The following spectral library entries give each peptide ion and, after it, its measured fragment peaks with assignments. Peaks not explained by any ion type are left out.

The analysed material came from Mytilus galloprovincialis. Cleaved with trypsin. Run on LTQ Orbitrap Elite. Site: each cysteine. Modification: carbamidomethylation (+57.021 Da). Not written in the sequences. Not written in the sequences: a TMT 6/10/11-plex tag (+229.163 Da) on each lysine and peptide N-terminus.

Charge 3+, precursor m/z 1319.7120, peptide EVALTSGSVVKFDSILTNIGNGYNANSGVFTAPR
230.170; 57 <tag ion>
255.145; 10 <y2-17>
331.218; 16 <a1>
343.210; 8 <y3>
359.213; 43 <b1>
430.287; 10 <a2>
458.281; 38 <b2>
529.319; 52 <b3>
591.322; 8 <y5>
642.402; 38 <b4>
743.449; 23 <b5>
747.414; 9 <y7>
830.480; 7 <b6>
887.495; 6 <b7>
974.536; 25 <b8>
1019.524; 21 <y10>
1055.589; 8 <b9-18>
1073.599; 15 <b9>
1133.561; 11 <y11>
1172.678; 14 <b10>
1353.643; 12 <y13>
1354.657; 13 <y13 M+1>
1467.690; 13 <y14>
1507.692; 7 <y15-17>
1524.720; 100 <y15>
1637.786; 23 <y16>
1751.837; 17 <y17>
1852.879; 44 <y18>
Est. probability: 0.99

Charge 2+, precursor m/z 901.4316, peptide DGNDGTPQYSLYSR
136.075; 12 <imm Y>
175.119; 15 <y1>
226.119; 20 <internal PQ>
230.170; 11 <tag ion>
345.197; 15 <b1>
408.188; 11 <y3-17>
631.291; 32 <b4>
688.308; 9 <b5>
761.364; 28 <a6>
771.348; 9 <b6-18>
789.356; 75 <b6>
996.468; 12 <b8-18>
1013.506; 32 <y8>
1014.460; 27 <b8>
1154.552; 9 <y10-17>
1171.578; 100 <y10>
1236.563; 11 <a10>
1264.559; 9 <b10>
1268.573; 9 <y11-18>
1439.641; 13 <y13-18>
1457.671; 41 <y13>
Est. probability: 0.99